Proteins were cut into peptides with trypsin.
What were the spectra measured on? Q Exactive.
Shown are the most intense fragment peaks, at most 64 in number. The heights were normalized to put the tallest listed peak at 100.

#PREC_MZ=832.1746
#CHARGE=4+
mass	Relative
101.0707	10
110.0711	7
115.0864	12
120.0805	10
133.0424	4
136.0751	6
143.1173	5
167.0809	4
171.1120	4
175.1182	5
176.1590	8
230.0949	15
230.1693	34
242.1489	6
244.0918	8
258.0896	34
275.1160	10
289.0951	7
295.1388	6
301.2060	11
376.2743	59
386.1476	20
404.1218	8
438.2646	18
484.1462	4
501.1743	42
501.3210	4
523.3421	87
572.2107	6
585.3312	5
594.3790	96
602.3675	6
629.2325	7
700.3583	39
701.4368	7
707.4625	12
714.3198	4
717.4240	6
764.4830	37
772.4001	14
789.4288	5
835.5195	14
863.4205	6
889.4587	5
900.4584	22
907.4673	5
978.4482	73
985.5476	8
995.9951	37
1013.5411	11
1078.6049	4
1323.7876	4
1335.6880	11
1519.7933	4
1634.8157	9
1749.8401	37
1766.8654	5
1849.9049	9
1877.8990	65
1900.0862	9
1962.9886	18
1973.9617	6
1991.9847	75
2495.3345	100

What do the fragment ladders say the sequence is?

The 4+ precursor at m/z 832.1746 corresponds to a neutral mass of 3324.669 Da.

y ladder as read from the C-terminus, with water plus a proton (19.018) as the base:
y1 376.2743: +357.2565 = K(+229.16)
y2 523.3421: +147.0678 = F
y3 594.3790: +71.0369 = A
y4 707.4625: +113.0835 = L/I
y5 764.4830: +57.0205 = G
y6 835.5195: +71.0365 = A
y8 1078.6049: +243.0854 = possibly D + Q, or E + N, or G + W
y10 1335.6880: +257.0831 = possibly C(+57.02) + P, or E + Q
End of the y ladder to MH+: 1989.99 = a stretch that the mass alone does not identify

b series, reading in from the N-terminus, initial value a proton (1.007):
b1 301.2060: +300.1987 = A with the terminal +229.16
b2 438.2646: +137.0586 = H
b3 585.3312: +147.0666 = F
b4 700.3583: +115.0271 = D
b5 863.4205: +163.0622 = Y
b6 978.4482: +115.0277 = D
b 1519.7933: +541.3451 = a stretch that the mass alone does not identify
b 1634.8157: +115.0224 = D
b 1749.8401: +115.0244 = D
b 1877.8990: +128.0589 = Q

The complement of y 1335.6880 lies 113.10 from b 1877.8990: L/I

Sequence with mass gaps: (+229.16)-AHFDYD<gap 541.3451>DDQL<gap 257.0831><gap 243.0854>AGLAFK(+229.16). I and L are not distinguished.

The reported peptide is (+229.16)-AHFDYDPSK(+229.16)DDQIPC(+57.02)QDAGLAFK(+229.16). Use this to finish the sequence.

541.3451 Da is PSK(+229.16), whose residues add up to 541.343.
257.0831 Da is PC(+57.02), whose residues add up to 257.083.
243.0854 Da is QD, whose residues add up to 243.086.
The whole peptide comes to 3324.669 Da, against 3324.669 measured.

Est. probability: 99%
Annotated peaks: y1+ = 376.2743, y2+ = 523.3421, y3+ = 594.3790, y4+ = 707.4625, y5+ = 764.4830, y6+ = 835.5195, y8+ = 1078.6049, y10+ = 1335.6880, b1+ = 301.2060, b2+ = 438.2646, b3+ = 585.3312, b4+ = 700.3583, b5+ = 863.4205, b6+ = 978.4482, b9+ = 1519.7933, b10+ = 1634.8157, b11+ = 1749.8401, b12+ = 1877.8990, b13++ = 995.9951, b13-NH3+ = 1973.9617, a12+ = 1849.9049, internal GL-CO = 143.1173, internal GL = 171.1120, internal PC(+57.02)-CO = 230.0949, internal QI = 242.1489, internal DQ = 244.0918, internal PC(+57.02) = 258.0896, internal C(+57.02)Q = 289.0951, internal PC(+57.02)Q = 386.1476, internal C(+57.02)QD = 404.1218, internal PC(+57.02)QD = 501.1743, internal PC(+57.02)QDA = 572.2107, internal PC(+57.02)QDAG = 629.2325, internal PSK(+229.16)DD = 772.4001, internal PSK(+229.16)DDQ = 900.4584, imm Q = 101.0707, imm H = 110.0711, imm F = 120.0805, imm C(cam) = 133.0424, imm Y = 136.0751, tag ion = 230.1693